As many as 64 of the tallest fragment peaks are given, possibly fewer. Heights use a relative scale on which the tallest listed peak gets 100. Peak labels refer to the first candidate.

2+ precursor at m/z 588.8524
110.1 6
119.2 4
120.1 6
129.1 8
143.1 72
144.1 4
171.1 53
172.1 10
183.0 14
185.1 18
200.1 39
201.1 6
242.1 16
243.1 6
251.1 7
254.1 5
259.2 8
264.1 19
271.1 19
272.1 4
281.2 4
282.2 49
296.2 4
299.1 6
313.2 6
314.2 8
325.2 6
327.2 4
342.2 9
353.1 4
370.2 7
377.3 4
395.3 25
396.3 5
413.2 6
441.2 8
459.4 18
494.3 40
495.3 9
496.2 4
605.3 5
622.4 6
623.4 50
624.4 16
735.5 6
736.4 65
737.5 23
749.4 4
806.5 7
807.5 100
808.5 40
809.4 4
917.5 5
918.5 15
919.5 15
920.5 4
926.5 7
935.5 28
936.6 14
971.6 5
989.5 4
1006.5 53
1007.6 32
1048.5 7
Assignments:
185.1 y1
282.2 y2
395.3 y3
494.3 y4
623.4 y5
736.4 y6
807.5 y7
935.5 y8
1006.5 y9
171.1 b2
242.1 b3
370.2 b4
441.2 b5
264.1 y2-18
377.3 y3-18
605.3 y5-18
917.5 y8-18
918.5 y8-17
459.4 y8-18^2
989.5 y9-17
353.1 b4-17
143.1 a2
342.2 a4
413.2 a5
396.3 y3+i
495.3 y4+i
624.4 y5+i
737.5 y6+i
808.5 y7+i
936.6 y8+i
1007.6 y9+i
Possible peptides:
1) AVAQALEVIPR(+10.01) - secure
Mods: a heavy SILAC label on R11
Chemical formula: C46[13C]6H91N11[15N]4O15
Error: +0.1 ppm
Share of listed intensity explained: 76%
Cleavages seen: 9 of 10
Species: Homo sapiens

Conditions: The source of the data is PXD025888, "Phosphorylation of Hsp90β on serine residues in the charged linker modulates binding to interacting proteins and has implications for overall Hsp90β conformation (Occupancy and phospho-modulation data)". organism=Homo sapiens. Mass spectrometer used: Orbitrap Fusion. Fragment m/z values are accurate only to about 0.5.